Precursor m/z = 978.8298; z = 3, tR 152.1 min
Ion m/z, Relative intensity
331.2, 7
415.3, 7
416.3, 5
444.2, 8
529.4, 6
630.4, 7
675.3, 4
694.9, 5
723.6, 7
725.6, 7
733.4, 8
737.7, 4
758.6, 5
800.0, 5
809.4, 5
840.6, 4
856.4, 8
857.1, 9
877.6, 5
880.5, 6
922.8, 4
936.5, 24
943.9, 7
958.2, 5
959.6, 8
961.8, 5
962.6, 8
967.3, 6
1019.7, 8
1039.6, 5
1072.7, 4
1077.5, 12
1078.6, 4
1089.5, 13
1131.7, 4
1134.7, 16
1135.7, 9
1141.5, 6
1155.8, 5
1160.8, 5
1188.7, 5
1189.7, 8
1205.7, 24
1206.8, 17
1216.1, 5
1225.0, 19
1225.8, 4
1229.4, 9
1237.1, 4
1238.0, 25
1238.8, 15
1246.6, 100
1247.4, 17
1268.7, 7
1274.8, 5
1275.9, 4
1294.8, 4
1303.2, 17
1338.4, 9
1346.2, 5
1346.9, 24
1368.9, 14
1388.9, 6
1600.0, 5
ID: AQMLPLADTFADIGATIADNFQTNK(carb)PK [probable]
Modifications: carbamylation on K25
Elemental formula: C129H204N34O42S
Calculated monoisotopic mass: 2933.4593 Da
Mass error: +2.8 ppm
Share of listed intensity explained: 23%
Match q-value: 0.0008
Source protein: Phosphopentomutase (drm, P46353)
Location: 358-384
Measured neutral mass: 2933.468 Da
Ion assignments: 415.3 is y3, 529.4 is y4, 630.4 is y5, 1019.7 is y8, 1134.7 is y9, 1205.7 is y10, 331.2 is b3, 444.2 is b4, 725.6 is b7, 840.6 is b8, 1274.8 is b12, 1089.5 is b21++, 800.0 is b16-H2O++, 1135.7 is y9 13C, 1206.8 is y10 13C, 1275.9 is b12 13C

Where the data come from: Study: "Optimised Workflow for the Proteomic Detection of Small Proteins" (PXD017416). The sample comes from Bacillus subtilis subsp. subtilis str. 168. Proteolytic enzyme: trypsin. Fragmentation by CID. Expect fragment mass errors of up to 0.5 m/z.